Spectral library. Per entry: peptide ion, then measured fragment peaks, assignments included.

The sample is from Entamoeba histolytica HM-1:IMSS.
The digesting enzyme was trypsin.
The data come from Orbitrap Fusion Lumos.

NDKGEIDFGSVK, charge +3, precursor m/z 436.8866
136.08 26
147.11 74 y1
159.11 13
175.12 39
187.07 10 int. GE
187.11 6 y4-NH3^2
202.08 6 a2
205.10 10 int. FG
221.13 12
226.12 16
229.12 10 int. ID
230.08 9 b2
233.17 13
235.11 34 int. DF-CO
244.13 9 int. DK
244.21 21
246.18 30 y2
263.10 15 int. DF
268.13 7
269.16 17 y5^2
274.12 10 int. FGS-H2O
279.10 7
282.11 10
292.13 14 int. FGS
296.12 17
300.20 8
315.17 15 int. KGE
320.12 8 int. DFG
322.19 6
323.14 9
324.12 17
333.21 25 y3
341.15 12 b3-NH3
372.22 21 y4-H2O
373.19 7
381.14 10
389.15 18
390.23 100 y4
397.18 8 b4-H2O
398.17 14 b4-NH3
407.16 10 int. DFGS
415.19 12 b4
420.19 6
423.24 6
468.17 8
485.20 9
488.21 7
509.20 6
516.24 9 a5
519.29 7 y5-H2O
526.23 8 b5-H2O
527.21 21 b5-NH3
537.30 88 y5
543.28 8
544.24 75 b5
613.33 14
634.32 18 y6-H2O
652.33 84 y6
658.31 8
687.38 8
743.40 21
765.41 8 y7
772.35 18 b7
951.48 14 y9
Match confidence: 0.99